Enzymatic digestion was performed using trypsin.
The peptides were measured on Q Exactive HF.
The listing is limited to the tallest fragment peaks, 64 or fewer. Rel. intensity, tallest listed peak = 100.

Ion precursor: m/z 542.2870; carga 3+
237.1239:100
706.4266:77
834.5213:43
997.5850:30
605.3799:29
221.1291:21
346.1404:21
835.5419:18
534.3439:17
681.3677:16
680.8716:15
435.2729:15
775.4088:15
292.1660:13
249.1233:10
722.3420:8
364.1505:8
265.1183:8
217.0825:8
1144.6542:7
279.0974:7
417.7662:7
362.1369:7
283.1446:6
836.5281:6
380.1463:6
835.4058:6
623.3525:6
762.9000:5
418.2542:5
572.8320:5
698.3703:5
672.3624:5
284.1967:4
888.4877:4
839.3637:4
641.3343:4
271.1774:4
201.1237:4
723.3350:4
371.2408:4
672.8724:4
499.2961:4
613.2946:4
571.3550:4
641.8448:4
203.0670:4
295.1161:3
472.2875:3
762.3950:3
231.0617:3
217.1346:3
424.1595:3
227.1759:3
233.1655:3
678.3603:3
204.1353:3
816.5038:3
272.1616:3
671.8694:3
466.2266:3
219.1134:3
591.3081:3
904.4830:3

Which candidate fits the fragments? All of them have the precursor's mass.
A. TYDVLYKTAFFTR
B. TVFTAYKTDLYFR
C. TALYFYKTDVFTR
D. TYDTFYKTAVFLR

TYDTFYKTAVFLR, candidate D. For the b and y ions, the match counts are 6 for A, 2 for B, 1 for C and 15 for D.

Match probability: 0.99
Fragment ions: int DT 217.0825; int TF-CO 221.1291; a2 237.1239; int TF 249.1233; b2 265.1183; y2-NH3 271.1774; int TAV 272.1616; int YD 279.0974; int YK 292.1660; int DTF-H2O 346.1404; b3-H2O 362.1369; int DTF 364.1505; b3 380.1463; y7^2 417.7662; y3 435.2729; y8^2 499.2961; y4 534.3439; y9^2 572.8320; y5 605.3799; y10^2 623.3525; y11-H2O^2 671.8694; y11-NH3^2 672.3624; y11^2 680.8716; y11^2 13C 681.3677; y6 706.4266; y12^2 762.3950; y12^2 13C 762.9000; y7-H2O 816.5038; y7 834.5213; y8 997.5850; y9 1144.6542